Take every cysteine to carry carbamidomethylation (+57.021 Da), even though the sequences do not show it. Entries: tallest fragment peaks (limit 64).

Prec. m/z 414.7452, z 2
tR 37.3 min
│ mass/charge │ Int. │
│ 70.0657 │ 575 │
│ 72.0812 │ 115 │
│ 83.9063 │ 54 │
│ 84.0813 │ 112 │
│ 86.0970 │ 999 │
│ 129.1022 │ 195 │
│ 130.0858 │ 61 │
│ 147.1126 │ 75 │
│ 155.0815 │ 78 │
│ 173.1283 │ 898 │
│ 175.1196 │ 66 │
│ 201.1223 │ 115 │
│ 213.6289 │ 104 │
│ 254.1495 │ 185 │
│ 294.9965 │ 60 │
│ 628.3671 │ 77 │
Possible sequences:
* SIPGVVEK 80%
Assigned peaks: [(147.1126, "y1"), (628.3671, "y6"), (201.1223, "b2"), (129.1022, "y1-H2O"), (130.0858, "y1-NH3"), (173.1283, "a2"), (155.0815, "internal-PG"), (254.1495, "internal-PGV"), (70.0657, "immonium P"), (72.0812, "immonium V"), (84.0813, "immonium K-NH3"), (86.0970, "immonium L/I")]

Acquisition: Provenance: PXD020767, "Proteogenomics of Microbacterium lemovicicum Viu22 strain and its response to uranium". Sample origin: Microbacterium sp. LEw-1055. Proteins separated by SDS-PAGE, bands sliced and digested with trypsin; peptides analysed by nanoLC-MS/MS on a Q Exactive HF with a 180-min gradient. The sample: strain: Viu22. The sample was digested using trypsin. The measurements were made on Q Exactive HF.